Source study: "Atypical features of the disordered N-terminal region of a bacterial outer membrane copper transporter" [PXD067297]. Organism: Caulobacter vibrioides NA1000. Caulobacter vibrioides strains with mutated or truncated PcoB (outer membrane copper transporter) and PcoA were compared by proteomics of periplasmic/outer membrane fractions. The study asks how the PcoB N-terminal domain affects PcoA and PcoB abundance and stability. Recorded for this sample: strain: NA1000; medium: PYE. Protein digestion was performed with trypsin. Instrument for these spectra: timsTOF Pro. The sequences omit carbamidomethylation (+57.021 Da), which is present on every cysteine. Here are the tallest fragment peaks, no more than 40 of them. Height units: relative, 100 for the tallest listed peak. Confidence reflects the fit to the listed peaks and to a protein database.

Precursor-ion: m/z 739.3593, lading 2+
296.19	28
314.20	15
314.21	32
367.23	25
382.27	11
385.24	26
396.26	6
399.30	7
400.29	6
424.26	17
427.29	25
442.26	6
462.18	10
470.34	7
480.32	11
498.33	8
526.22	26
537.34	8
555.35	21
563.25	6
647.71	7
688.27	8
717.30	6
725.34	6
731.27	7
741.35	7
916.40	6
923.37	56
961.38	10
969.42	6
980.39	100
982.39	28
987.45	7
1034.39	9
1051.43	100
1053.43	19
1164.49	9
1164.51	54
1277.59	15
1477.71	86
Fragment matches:
923.37: y7
980.39: y8 +G
1051.43: y9 +A
526.22: y9^2+
1164.51: y10 +I
1277.59: y11 +I
314.21: b3 +LSI
427.29: b4 +I
498.33: b5 +A
555.35: b6 +G
1034.39: y9-NH3
296.19: b3-H2O
480.32: b5-H2O
537.34: b6-H2O
399.30: a4
470.34: a5
1477.71: precursor
385.24: int(SIIA)
Sequence: LSIIAGPCQM(+15.99)ESR
Probability: 0.90
Chemical formula: C60H104N18O21S2 | Calculated monoisotopic mass: 1476.7065 Da | Intensity explained: 73% | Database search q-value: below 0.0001 | Protein match: 2-dehydro-3-deoxyphosphooctonate aldolase (kdsA, B8H5A9) | Residues: 31-43 | Neutral mass: 1476.704 Da